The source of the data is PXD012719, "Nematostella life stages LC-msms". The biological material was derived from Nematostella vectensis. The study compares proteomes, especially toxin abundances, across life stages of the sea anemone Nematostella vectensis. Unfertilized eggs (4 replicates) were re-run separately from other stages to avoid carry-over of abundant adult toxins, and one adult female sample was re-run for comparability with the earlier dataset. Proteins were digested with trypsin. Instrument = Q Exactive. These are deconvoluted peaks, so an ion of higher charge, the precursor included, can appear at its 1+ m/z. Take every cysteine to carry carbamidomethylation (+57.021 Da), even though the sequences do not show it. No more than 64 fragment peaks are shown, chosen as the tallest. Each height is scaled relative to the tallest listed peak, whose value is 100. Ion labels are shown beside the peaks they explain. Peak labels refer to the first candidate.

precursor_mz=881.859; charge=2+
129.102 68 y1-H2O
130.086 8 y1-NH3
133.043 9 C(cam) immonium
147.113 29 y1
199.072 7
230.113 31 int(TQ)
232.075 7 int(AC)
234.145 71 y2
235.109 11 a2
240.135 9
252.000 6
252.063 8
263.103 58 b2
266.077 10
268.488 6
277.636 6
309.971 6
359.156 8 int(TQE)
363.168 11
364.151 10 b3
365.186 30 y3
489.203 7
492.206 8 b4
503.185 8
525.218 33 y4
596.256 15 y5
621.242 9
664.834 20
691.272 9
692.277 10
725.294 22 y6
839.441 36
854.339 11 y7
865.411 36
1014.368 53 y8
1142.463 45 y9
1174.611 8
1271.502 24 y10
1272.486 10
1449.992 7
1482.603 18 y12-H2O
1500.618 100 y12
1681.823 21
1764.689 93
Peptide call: FDTQEKCEEACMSK
P(correct): 0.99
Mods: only the fixed ones
Formula: C70H111N19O28S3
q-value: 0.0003
From protein: BPTI/Kunitz inhibitor domain-containing protein (NEMVEDRAFT_v1g102600, A7S322)
Location: 49-62
Protein's organism: Nematostella vectensis
Order taken from the database: F1-D2